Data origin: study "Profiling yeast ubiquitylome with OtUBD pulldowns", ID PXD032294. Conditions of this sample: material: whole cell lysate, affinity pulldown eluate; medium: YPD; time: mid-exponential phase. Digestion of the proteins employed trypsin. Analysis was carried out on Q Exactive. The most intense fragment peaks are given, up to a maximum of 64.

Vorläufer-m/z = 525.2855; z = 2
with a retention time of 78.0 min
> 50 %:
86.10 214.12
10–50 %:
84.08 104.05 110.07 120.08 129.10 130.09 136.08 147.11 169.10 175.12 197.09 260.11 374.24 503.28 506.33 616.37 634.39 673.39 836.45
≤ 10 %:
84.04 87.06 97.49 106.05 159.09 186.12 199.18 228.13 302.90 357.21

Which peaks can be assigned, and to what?
imm. E-H2O (84.04); imm. K-NH3 (84.08); imm. L/I (86.10); imm. N (87.06); y1-H2O (129.10); y1-NH3 (130.09); imm. Y (136.08); y1 (147.11); a2 (186.12); b2-NH3 (197.09); b2 (214.12); int NI (228.13); y3-NH3 (357.21); y3 (374.24); y4 (503.28); y5 (616.37); y6 (673.39); y7 (836.45)

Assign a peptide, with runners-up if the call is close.
  VNYGLENIK (99%)

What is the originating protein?
Transposon Ty2-LR2 Gag-Pol polyprotein (TY2B-LR2, P0C2J5), residues 1044 to 1052; the same sequence is also encoded elsewhere (other genes: 9).

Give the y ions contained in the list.
y1, y3, y4, y5, y6 and y7.